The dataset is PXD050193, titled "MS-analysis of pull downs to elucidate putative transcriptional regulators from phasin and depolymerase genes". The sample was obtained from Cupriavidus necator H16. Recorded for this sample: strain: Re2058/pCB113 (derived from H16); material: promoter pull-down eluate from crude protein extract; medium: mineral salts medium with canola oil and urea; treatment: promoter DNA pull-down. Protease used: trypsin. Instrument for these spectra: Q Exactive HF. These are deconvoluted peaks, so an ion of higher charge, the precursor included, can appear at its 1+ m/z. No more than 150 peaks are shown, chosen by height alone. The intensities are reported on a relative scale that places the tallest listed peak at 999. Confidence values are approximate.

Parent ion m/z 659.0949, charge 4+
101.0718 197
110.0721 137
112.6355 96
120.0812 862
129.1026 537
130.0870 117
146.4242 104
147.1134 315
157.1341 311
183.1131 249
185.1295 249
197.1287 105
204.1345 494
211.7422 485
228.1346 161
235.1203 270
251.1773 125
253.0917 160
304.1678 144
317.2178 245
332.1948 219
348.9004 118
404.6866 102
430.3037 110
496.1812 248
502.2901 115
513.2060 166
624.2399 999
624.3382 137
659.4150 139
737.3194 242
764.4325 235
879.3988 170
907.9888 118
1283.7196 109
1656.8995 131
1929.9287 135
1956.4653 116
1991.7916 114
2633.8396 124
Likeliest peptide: DHGADQIAALASPHSTLEELFLLGK
ID confidence: good
Calculated mass: 2632.3497 Da | Precursor error: +0.3 ppm | Intensity explained: 63% | Bond coverage: 10 of 24 | Taxon: Cupriavidus necator | Stretches of unproven order: D1-H2, G3-D5, L10-F21
Ion assignments:
- 101.07: imm(Q)
- 110.07: imm(H)
- 120.08: imm(F)
- 129.10: y1-H2O
- 130.09: y1-NH3
- 147.11: y1
- 157.13: internal IA-CO
- 185.13: internal IA
- 204.13: y2
- 235.12: internal PH
- 253.09: b2
- 317.22: y3
- 404.69: b8++
- 430.30: y4
- 496.18: b5
- 624.24: b6
- 737.32: b7
- 879.40: b9